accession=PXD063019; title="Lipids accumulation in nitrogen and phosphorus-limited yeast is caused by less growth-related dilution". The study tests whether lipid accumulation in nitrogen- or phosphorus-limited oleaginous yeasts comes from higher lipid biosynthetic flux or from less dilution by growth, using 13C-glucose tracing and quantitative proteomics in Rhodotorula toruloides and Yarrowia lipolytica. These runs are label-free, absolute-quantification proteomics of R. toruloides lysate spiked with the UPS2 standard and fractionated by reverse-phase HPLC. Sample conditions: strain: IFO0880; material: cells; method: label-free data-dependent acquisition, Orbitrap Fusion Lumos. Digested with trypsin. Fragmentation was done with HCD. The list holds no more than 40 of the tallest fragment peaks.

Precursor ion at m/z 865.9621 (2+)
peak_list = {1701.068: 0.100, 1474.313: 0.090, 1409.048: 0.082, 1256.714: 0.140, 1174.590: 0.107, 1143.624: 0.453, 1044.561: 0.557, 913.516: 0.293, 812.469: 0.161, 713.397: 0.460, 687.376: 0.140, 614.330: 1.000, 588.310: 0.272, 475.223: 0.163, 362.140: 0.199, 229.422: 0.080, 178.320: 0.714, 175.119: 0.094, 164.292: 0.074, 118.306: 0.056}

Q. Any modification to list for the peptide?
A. Yep: oxidation on M3.

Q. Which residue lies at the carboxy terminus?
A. K, that is, lysine.

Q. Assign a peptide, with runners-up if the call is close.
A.
1. VDM[Oxidation]LLVMTVVPGAGGQK	very high

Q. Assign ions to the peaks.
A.
- 362.140: b3
- 475.223: b4
- 588.310: b5
- 614.330: y7
- 687.376: b6
- 713.397: y8
- 812.469: y9
- 913.516: y10
- 1044.561: y11
- 1143.624: y12
- 1256.714: y13

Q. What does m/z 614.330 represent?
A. m/z 614.330, ion y7, the last 7 residues (PGAGGQK), charge 1+.

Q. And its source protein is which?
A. Ribulose-phosphate 3-epimerase (FGENESH: predicted gene_8.496, A0A0K3CK46, Rhodotorula toruloides), residues 141 to 157; number of other genes with the same peptide: 2.